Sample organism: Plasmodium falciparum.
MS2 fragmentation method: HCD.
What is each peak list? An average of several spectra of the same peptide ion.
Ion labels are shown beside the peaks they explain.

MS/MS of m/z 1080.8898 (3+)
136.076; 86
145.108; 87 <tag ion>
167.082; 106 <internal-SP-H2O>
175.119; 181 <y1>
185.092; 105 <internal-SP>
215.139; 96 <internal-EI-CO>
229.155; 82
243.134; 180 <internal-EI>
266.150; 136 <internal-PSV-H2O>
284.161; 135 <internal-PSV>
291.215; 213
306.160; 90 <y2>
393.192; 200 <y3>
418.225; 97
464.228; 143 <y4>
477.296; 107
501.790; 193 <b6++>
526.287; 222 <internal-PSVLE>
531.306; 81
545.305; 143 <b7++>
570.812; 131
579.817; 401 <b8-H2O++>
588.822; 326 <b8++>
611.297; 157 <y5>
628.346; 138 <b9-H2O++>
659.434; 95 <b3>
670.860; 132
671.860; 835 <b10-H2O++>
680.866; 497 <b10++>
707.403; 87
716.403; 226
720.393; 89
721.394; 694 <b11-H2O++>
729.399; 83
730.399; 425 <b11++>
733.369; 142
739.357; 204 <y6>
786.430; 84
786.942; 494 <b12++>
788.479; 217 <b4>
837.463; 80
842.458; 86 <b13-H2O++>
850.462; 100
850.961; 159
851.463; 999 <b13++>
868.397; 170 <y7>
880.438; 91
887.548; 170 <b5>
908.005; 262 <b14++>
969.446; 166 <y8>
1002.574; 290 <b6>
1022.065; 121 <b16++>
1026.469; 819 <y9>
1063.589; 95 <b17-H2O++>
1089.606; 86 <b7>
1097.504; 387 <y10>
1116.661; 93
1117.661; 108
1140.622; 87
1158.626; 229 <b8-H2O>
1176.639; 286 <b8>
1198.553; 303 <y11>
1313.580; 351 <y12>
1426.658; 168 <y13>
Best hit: [iTRAQ4plex]-K[iTRAQ4plex]EIEVDSSPSVLEILDTAGTEQFASMR, secure, 99%
Formula: C134[13C]6H230N34[15N]2O49S
Share of listed intensity explained: 83%
Bond coverage: 23 of 26
Order not shown by the fragments: K1-I3, P9-S10